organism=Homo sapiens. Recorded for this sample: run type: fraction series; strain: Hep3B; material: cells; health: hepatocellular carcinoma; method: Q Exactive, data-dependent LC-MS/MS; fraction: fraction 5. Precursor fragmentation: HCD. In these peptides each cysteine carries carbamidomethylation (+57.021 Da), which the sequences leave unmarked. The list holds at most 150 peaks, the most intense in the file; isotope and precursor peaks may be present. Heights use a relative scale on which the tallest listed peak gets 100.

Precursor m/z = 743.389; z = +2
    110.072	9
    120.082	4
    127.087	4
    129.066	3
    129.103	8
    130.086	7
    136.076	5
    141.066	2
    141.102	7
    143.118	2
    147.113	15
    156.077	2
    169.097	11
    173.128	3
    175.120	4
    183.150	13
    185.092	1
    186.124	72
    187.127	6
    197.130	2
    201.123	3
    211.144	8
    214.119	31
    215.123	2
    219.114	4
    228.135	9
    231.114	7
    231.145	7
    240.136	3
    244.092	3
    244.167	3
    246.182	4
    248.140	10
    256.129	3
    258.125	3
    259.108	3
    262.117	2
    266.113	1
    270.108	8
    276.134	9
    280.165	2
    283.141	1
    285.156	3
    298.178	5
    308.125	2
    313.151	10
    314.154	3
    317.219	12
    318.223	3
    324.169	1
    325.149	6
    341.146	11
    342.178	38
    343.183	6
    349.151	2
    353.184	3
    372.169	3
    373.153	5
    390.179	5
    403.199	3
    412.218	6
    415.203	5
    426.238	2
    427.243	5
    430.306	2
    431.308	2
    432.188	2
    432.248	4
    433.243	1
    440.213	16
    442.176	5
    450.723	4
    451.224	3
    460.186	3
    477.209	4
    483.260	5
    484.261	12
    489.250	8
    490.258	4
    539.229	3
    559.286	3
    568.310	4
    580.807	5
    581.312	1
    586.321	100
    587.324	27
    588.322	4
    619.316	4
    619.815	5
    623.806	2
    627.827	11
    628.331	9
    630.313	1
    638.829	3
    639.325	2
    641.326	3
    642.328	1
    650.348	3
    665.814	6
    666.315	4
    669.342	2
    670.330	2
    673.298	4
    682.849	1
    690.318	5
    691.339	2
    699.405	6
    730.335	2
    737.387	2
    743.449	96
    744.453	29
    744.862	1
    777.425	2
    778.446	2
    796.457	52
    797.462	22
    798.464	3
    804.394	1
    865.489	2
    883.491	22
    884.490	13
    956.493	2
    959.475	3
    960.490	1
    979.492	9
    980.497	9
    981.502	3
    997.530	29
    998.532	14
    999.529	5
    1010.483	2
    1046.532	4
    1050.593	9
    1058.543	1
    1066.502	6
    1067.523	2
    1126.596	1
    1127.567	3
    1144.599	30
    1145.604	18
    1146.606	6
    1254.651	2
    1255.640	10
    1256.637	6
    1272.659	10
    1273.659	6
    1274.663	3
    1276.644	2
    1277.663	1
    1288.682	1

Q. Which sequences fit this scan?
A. NVQFNSPLPGDAVK
Estimated confidence: near certain, 99%
Other candidates: n/a

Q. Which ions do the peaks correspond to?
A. 120.082 [Imm-F], 129.103 [y1-H2O], 130.086 [y1-NH3], 147.113 [y1], 183.150 [internal PL-CO], 185.092 [internal SP], 186.124 [a2], 187.127 [a2 M+1], 211.144 [internal PL], 214.119 [b2], 215.123 [b2 M+1], 228.135 [internal VQ], 244.092 [internal GDA], 246.182 [y2], 248.140 [internal QF-CO], 262.117 [internal FN], 270.108 [internal PGD], 276.134 [internal QF], 280.165 [internal SPL-H2O], 298.178 [internal SPL], 317.219 [y3], 318.223 [y3 M+1], 324.169 [b3-H2O], 325.149 [b3-NH3], 341.146 [internal PGDA], 342.178 [b3], 343.183 [b3 M+1], 349.151 [internal FNS], 390.179 [internal QFN], 412.218 [internal NSPL], 432.248 [y4], 433.243 [y9-H2O++], 440.213 [internal PGDAV], 477.209 [internal QFNS], 489.250 [b4], 490.258 [b4 M+1], 568.310 [y6-H2O], 586.321 [y6], 587.324 [y6 M+1], 588.322 [y6 M+2], 627.827 [y12-H2O++], 628.331 [y12-H2O++ M+1], 673.298 [b6-NH3], 690.318 [b6], 699.405 [y7], 778.446 [y8-H2O], 796.457 [y8], 797.462 [y8 M+1], 798.464 [y8 M+2], 883.491 [y9], 884.490 [y9 M+1], 979.492 [b9-H2O], 980.497 [b9-H2O M+1], 981.502 [b9-H2O M+2], 1126.596 [y11-H2O], 1127.567 [y11-NH3], 1144.599 [y11], 1145.604 [y11 M+1], 1146.606 [y11 M+2], 1254.651 [y12-H2O], 1255.640 [y12-NH3], 1256.637 [y12-NH3 M+1], 1272.659 [y12], 1273.659 [y12 M+1], 1274.663 [y12 M+2]

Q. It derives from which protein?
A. Filamin-B (FLNB, O75369), residues 881 to 894.